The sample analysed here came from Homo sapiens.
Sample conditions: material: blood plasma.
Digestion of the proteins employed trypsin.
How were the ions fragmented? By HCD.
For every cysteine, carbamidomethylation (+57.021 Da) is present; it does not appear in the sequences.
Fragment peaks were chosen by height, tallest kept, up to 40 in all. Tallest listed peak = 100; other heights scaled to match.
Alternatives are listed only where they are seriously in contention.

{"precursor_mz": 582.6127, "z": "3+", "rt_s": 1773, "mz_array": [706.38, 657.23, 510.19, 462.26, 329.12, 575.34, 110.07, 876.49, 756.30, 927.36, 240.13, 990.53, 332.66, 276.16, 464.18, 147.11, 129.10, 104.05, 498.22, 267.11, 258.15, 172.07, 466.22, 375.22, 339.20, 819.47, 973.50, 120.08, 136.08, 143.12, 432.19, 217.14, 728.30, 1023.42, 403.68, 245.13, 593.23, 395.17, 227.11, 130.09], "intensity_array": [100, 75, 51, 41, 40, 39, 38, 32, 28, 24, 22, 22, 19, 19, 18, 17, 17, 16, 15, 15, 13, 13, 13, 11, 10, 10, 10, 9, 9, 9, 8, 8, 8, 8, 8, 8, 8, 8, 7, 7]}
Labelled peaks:
- y1 +K, 147.11
- y2 +E, 276.16
- y3 +V, 375.22
- y4 +S, 462.26
- y5 +L, 575.34
- y6 +M, 706.38
- y7 +I, 819.47
- y8 +G, 876.49
- y9 +N, 990.53
- b2 +HE, 267.11
- b3 +Q, 395.17
- b4 +D, 510.19
- b5 +M(ox), 657.23
- b5 2+, 329.12
- b6 +V, 756.30
- b8 +NG, 927.36
- b8 2+, 464.18
- y1-H2O, 129.10
- y1-NH3, 130.09
- y2-H2O, 258.15
- y9-NH3, 973.50
- b5-CH4SO, 593.23
- b9-NH3, 1023.42
- a6, 728.30
- int NG, 172.07
- int IM-CO, 217.14
- int IM, 245.13
- immonium M, 104.05
- immonium H, 110.07
Best candidate: HEQDM(ox)VNGIMLSVEK
Estimated confidence: 0.99
Runners-up: none close
PTMs: oxidation on M5; Molecular formula: C72H120N20O26S2; Theoretical neutral mass: 1744.8124 Da; Error: +2.2 ppm; Bonds covered: 13 of 14; Protein: Apolipoprotein B-100 (APOB, P04114); Taxon: Homo sapiens; Neutral mass: 1744.816 Da